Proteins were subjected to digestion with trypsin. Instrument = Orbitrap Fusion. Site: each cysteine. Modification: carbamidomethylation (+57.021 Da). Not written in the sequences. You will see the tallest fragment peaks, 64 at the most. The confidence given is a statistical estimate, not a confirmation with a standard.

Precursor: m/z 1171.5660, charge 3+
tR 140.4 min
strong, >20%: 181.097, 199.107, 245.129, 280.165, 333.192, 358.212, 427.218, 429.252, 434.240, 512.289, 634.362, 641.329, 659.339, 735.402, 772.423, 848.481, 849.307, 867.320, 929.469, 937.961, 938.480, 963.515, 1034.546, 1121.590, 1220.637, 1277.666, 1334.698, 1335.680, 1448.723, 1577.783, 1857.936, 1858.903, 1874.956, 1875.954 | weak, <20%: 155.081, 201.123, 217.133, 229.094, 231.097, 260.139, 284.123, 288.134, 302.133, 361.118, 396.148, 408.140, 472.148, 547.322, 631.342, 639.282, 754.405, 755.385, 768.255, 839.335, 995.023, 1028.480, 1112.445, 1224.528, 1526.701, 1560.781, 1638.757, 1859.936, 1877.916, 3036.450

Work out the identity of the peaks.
[(333.192, "y(2) +WK"), (434.240, "y(3) +T"), (547.322, "y(4) +I"), (634.362, "y(5) +S"), (735.402, "y(6) +T"), (848.481, "y(7) +L"), (963.515, "y(8) +D"), (1034.546, "y(9) +A"), (1121.590, "y(10) +S"), (1220.637, "y(11) +V"), (1277.666, "y(12) +G"), (1334.698, "y(13) +G"), (1448.723, "y(14) +N"), (1577.783, "y(15) +E"), (1874.956, "y(18) +PTV"), (937.961, "y(18)(2+)"), (408.140, "b(3) +YDE"), (768.255, "b(7)"), (867.320, "b(8) +V"), (1224.528, "b(11) +PFL"), (1638.757, "b(15)"), (659.339, "y(13)-NH3(2+)"), (1560.781, "y(15)-NH3"), (1857.936, "y(18)-NH3"), (929.469, "y(18)-NH3(2+)"), (849.307, "b(8)-H2O"), (181.097, "PT-H2O internal"), (199.107, "PT internal"), (201.123, "TV internal"), (217.133, "PF-CO internal"), (229.094, "NGG internal"), (231.097, "TE internal"), (245.129, "PF internal"), (260.139, "TW-CO internal"), (284.123, "ATE-H2O internal"), (288.134, "TW internal"), (302.133, "ATE internal"), (358.212, "PFL internal"), (361.118, "N[+0.9840]GGM internal"), (427.218, "PTVE internal"), (429.252, "PFLA internal"), (1875.954, "y(18) 13C")]

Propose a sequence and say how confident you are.
YDEN[+0.9840]GGMVPFLATEIPTVENGGVSADLTSITWK
Certainty: very likely, 90%
Next best: none close